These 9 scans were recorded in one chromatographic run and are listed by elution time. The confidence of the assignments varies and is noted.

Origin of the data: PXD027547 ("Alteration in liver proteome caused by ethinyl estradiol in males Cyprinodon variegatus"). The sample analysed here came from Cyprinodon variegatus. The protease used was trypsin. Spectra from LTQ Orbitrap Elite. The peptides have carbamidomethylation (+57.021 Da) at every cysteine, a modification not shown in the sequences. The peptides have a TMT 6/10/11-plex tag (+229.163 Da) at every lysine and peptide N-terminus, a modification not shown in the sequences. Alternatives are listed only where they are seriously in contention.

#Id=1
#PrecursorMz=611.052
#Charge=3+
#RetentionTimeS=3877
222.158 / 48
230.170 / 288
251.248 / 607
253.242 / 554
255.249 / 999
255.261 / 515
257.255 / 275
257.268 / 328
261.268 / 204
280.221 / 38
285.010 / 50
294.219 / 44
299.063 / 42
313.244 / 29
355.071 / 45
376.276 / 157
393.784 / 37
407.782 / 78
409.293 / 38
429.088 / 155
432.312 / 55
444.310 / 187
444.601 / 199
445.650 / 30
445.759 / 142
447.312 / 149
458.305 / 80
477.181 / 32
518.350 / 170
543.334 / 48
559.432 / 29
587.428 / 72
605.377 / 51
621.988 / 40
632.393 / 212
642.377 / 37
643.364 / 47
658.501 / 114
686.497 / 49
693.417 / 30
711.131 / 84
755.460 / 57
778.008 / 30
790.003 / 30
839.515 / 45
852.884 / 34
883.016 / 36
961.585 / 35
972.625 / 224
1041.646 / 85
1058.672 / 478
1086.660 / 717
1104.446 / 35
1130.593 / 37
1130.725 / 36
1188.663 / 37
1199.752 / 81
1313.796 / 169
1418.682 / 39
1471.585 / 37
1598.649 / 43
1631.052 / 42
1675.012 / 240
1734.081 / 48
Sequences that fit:
* KVQTGNINAAK, probability 99%
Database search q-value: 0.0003 | Order not fixed by the main ion series: none
Explained peaks: 230.170 -> cleaved tag, 294.219 -> b1++, 376.276 -> y1+, 407.782 -> b3++, 447.312 -> y2+, 458.305 -> b4++, 518.350 -> y3+, 559.432 -> a1+, 587.428 -> b1+, 605.377 -> p-NH3+++, 632.393 -> y4+, 658.501 -> a2+, 686.497 -> b2+, 972.625 -> b5+, 1058.672 -> a6+, 1086.660 -> b6+, 1199.752 -> b7+, 1313.796 -> b8+

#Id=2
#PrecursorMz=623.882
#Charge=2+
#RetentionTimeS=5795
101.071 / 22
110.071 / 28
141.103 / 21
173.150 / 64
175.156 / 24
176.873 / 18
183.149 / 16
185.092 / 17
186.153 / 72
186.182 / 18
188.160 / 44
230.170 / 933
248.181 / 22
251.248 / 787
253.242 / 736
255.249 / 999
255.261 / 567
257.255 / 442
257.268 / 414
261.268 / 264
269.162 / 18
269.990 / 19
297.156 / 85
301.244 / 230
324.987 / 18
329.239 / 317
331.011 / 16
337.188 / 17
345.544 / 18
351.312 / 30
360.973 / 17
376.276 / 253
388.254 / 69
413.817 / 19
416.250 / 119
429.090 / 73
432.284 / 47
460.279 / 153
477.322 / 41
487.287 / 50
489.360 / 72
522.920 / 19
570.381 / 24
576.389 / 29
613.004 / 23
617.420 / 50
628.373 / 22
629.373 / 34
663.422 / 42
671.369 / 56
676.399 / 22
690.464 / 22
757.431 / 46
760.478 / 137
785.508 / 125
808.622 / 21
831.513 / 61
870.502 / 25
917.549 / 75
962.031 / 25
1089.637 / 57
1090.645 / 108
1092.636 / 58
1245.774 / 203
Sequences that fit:
* WAPSVTK, probability 90%
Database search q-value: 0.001 | Order not fixed by the main ion series: none
Explained peaks: 230.170 -> cleaved tag, 376.276 -> y1+, 388.254 -> a1+, 416.250 -> b1+, 477.322 -> y2+, 487.287 -> b2+, 576.389 -> y3+, 663.422 -> y4+, 671.369 -> b4+, 760.478 -> y5+, 831.513 -> y6+

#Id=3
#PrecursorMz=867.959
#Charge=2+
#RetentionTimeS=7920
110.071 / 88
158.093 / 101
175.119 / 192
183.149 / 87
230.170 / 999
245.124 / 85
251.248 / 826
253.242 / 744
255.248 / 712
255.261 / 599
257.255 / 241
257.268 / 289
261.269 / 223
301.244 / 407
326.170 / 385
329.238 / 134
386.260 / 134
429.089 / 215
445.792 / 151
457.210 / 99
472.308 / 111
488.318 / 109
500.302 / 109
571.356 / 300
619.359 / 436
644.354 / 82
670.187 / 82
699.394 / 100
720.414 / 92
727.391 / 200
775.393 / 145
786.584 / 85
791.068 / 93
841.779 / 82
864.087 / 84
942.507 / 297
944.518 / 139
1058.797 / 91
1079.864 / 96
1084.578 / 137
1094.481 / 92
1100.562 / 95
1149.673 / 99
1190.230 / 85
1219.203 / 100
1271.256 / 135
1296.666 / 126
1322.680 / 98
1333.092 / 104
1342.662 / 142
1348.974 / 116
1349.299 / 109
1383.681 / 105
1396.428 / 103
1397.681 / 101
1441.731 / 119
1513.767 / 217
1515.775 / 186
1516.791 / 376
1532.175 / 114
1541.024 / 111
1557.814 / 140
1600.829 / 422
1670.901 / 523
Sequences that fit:
* VGNSGMPLDM[Oxidation]LISR, probability 55%
* VGNSGM[Oxidation]PLDMLISR, probability 45%
Explained peaks (first sequence): 158.093 -> y1-NH3+, 175.119 -> y1+, 230.170 -> cleaved tag, 245.124 -> y2-NH3+, 301.244 -> a1+, 329.238 -> b1+, 386.260 -> b2+, 472.308 -> a3+, 488.318 -> y4+, 500.302 -> b3+, 571.356 -> y5-CH4SO+, 644.354 -> b5+, 775.393 -> b6+, 942.507 -> y8-H2O+, 1084.578 -> y10-CH4SO+, 1100.562 -> b9+, 1342.662 -> b11-H2O+

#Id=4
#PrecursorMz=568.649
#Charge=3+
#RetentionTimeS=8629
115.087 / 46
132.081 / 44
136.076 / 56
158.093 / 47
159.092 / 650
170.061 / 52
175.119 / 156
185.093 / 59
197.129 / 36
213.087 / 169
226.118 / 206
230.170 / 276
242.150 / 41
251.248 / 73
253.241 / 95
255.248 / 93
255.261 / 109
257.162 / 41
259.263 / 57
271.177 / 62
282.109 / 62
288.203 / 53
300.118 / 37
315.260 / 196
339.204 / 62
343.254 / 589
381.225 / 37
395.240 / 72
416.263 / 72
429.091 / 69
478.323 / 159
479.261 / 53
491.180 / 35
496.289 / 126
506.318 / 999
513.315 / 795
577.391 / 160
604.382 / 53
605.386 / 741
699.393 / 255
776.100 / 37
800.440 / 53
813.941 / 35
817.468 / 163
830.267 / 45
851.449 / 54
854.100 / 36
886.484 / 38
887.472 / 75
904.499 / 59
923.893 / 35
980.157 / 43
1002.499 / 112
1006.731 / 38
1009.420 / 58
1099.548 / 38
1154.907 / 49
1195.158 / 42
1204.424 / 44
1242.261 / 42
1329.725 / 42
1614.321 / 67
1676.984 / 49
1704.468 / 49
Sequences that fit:
* LYVPDSTWPQIR, probability 99%
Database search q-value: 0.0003 | Order not fixed by the main ion series: none
Explained peaks: 136.076 -> imm(Y), 158.093 -> y1-NH3+, 159.092 -> imm(W), 175.119 -> y1+, 185.093 -> internal PD-CO, 197.129 -> internal VP, 213.087 -> internal PD, 226.118 -> internal PQ, 230.170 -> cleaved tag, 242.150 -> internal QI, 257.162 -> y4++, 271.177 -> y2-NH3+, 282.109 -> internal PDS-H2O, 288.203 -> y2+, 300.118 -> internal PDS, 315.260 -> a1+, 339.204 -> internal PQI, 343.254 -> b1+, 416.263 -> y3+, 478.323 -> a2+, 496.289 -> y4-NH3+, 506.318 -> b2+, 513.315 -> y4+, 577.391 -> a3+, 605.386 -> b3+, 699.393 -> y5+, 800.440 -> y6+, 817.468 -> b5+, 886.484 -> b6-H2O+, 887.472 -> y7+, 904.499 -> b6+, 1002.499 -> y8+, 1099.548 -> y9+

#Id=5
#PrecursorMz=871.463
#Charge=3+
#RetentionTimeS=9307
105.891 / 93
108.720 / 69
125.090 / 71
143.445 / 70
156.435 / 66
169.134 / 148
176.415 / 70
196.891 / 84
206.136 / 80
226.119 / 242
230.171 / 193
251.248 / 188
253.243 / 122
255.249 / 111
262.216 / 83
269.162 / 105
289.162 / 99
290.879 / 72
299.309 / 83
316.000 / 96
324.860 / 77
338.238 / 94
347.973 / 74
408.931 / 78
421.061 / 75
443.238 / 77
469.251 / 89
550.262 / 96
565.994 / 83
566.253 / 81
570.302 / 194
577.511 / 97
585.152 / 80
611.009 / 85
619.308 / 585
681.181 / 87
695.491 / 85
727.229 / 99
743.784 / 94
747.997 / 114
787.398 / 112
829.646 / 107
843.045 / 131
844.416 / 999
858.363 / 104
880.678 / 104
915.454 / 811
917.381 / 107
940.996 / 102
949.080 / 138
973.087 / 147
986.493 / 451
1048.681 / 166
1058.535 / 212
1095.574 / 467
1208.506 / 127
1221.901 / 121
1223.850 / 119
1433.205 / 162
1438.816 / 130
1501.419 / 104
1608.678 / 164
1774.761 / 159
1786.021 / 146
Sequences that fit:
* NSGMPAGAAAVAILPVTLDTPM[Oxidation]NR, probability 90%
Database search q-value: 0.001 | Order not fixed by the main ion series: N1-M4, P5-A6, A10-M22, N23-R24
Explained peaks: 226.119 -> internal PAG, 230.171 -> cleaved tag, 289.162 -> y2+, 469.251 -> y4-CH4SO+, 570.302 -> y5-CH4SO+, 619.308 -> b4+, 787.398 -> b6+, 844.416 -> b7+, 915.454 -> b8+, 986.493 -> b9+, 1095.574 -> y10-CH4SO+

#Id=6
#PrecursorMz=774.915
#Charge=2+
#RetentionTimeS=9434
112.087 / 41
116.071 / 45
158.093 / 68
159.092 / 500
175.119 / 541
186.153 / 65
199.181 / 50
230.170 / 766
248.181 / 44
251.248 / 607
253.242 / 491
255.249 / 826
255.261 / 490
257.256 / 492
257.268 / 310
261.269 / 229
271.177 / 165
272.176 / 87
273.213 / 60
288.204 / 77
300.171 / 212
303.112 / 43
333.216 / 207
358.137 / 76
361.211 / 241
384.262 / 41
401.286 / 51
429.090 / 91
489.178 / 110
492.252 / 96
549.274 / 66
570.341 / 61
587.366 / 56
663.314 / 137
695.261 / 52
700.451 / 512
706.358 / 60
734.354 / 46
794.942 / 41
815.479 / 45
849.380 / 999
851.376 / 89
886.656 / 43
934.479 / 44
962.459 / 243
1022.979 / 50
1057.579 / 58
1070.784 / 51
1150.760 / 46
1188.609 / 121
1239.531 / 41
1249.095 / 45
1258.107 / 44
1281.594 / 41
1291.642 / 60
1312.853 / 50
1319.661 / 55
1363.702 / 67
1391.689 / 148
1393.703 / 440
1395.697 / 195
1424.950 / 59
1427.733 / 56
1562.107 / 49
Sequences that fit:
* MMGNADIWLLR, probability 99%
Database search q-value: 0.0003 | Order not fixed by the main ion series: none
Explained peaks: 112.087 -> imm(R-NH3), 158.093 -> y1-NH3+, 159.092 -> imm(W), 175.119 -> y1+, 230.170 -> cleaved tag, 271.177 -> y2-NH3+, 288.204 -> y2+, 303.112 -> internal MGN, 333.216 -> a1+, 358.137 -> internal GNAD, 361.211 -> b1+, 384.262 -> y3-NH3+, 401.286 -> y3+, 492.252 -> b2+, 549.274 -> b3+, 570.341 -> y4-NH3+, 587.366 -> y4+, 663.314 -> b4+, 700.451 -> y5+, 706.358 -> a5+, 734.354 -> b5+, 815.479 -> y6+, 849.380 -> b6+, 962.459 -> b7+, 1057.579 -> y9+, 1188.609 -> y10+

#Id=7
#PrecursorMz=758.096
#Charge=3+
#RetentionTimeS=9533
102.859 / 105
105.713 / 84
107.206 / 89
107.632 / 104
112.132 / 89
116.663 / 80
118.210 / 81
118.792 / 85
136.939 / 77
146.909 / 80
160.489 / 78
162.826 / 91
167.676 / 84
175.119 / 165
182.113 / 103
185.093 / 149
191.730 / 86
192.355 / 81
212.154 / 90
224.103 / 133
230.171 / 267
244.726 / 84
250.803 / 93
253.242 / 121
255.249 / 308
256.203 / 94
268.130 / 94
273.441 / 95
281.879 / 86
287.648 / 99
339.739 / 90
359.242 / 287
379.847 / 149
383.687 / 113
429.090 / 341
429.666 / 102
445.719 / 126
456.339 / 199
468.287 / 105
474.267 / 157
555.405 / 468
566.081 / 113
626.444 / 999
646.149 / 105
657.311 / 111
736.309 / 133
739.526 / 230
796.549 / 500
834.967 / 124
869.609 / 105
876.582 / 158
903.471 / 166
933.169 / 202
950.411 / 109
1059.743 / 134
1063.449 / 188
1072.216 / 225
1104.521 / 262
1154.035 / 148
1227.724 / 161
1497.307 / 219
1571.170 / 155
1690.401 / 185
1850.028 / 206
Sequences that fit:
* LLVALGTTVASDQTAQDLAR, probability 90%
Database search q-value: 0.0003 | Order not fixed by the main ion series: L1-L2, T7-A10, S11-Q16, L18-A19
Explained peaks: 175.119 -> y1+, 230.171 -> cleaved tag, 359.242 -> y3+, 456.339 -> b2+, 474.267 -> y4+, 555.405 -> b3+, 626.444 -> b4+, 739.526 -> b5+, 796.549 -> b6+, 1104.521 -> y10+

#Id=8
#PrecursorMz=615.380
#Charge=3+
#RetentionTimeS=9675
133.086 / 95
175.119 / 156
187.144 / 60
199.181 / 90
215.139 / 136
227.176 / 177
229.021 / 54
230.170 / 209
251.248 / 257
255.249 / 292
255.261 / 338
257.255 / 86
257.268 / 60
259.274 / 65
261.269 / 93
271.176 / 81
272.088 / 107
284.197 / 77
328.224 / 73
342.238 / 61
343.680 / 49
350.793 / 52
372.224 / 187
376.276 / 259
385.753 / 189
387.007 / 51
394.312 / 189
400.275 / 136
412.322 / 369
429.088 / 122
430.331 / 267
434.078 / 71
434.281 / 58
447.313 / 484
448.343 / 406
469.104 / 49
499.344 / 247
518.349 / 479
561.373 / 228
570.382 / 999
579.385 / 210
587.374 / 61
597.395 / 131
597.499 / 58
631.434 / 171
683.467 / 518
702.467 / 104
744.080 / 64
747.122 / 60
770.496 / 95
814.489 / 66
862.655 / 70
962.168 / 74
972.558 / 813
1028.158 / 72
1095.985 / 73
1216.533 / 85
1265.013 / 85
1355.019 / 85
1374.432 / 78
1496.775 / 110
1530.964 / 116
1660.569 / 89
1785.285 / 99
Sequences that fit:
* GLVAISSDVAALAAK, probability 99%
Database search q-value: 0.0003 | Order not fixed by the main ion series: G1-L2, S7-D8, V9-A10
Explained peaks: 230.170 -> cleaved tag, 284.197 -> internal LVA, 376.276 -> y1+, 400.275 -> b2+, 447.313 -> y2+, 499.344 -> b3+, 518.349 -> y3+, 570.382 -> b4+, 631.434 -> y4+, 683.467 -> b5+, 702.467 -> y5+, 770.496 -> b6+, 972.558 -> b8+

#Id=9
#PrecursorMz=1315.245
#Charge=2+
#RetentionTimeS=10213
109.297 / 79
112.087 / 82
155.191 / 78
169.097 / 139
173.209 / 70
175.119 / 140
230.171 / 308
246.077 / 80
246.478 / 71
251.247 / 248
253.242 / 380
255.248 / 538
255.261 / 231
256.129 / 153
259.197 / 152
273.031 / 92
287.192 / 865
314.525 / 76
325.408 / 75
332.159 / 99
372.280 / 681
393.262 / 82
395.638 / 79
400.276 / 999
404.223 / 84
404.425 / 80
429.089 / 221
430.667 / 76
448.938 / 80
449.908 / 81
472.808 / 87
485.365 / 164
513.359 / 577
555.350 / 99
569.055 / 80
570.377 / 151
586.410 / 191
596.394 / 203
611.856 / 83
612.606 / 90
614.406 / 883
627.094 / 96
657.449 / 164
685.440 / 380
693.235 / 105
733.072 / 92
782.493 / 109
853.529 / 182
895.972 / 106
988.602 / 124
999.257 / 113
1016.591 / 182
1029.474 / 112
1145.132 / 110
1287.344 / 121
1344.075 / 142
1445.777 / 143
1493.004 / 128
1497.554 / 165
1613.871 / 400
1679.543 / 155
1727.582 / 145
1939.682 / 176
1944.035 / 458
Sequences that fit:
* GIITAPAYPASEASLNIIITGATR, probability 90%
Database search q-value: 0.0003 | Order not fixed by the main ion series: P9-A10, S11-T20, G21-T23
Explained peaks: 112.087 -> imm(R-NH3), 169.097 -> internal AP, 175.119 -> y1+, 230.171 -> cleaved tag, 256.129 -> internal PAS, 259.197 -> a1+, 287.192 -> b1+, 332.159 -> internal PAY, 372.280 -> a2+, 400.276 -> b2+, 404.223 -> y4+, 485.365 -> a3+, 513.359 -> b3+, 586.410 -> a4+, 596.394 -> b4-H2O+, 614.406 -> b4+, 657.449 -> a5+, 685.440 -> b5+, 782.493 -> b6+, 853.529 -> b7+, 988.602 -> a8+, 1016.591 -> b8+, 1445.777 -> y14+, 1613.871 -> y16+